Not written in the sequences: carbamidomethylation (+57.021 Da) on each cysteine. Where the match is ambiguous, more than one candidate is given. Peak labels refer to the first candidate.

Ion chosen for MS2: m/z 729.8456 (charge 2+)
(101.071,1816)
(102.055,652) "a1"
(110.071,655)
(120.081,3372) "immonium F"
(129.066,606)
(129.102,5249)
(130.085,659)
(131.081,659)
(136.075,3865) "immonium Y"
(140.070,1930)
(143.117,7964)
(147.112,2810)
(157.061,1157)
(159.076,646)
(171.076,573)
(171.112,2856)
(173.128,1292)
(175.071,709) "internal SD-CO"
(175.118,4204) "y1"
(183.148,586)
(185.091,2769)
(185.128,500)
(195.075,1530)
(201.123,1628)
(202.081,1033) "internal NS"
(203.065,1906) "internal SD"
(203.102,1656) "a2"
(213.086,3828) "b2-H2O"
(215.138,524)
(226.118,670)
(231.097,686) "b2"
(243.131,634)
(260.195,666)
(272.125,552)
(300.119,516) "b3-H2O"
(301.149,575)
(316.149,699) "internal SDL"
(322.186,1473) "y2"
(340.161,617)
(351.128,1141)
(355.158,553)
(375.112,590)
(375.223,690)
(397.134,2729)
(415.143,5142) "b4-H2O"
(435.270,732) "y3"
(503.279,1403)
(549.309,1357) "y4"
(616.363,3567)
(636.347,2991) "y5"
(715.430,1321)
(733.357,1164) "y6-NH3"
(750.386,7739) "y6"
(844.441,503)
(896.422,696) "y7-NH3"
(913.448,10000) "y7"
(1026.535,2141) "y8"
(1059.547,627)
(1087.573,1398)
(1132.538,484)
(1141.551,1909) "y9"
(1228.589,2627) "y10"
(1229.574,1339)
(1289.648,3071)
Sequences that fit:
* ETSDLYNSNLFR | confident
Modified residues: none | Error: -1.4 ppm | Observed mass: 1457.677 Da | Residues the ladder does not order: E1-T2

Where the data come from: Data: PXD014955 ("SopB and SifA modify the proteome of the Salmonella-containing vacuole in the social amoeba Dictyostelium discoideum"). Species listed for the study: Dictyostelium discoideum and Salmonella enterica subsp. enterica serovar Typhimurium str. 14028S. Conditions of this sample: fraction: gel slice 3. Protein digestion was performed with trypsin. Mass spectrometer Q Exactive, fragmentation HCD.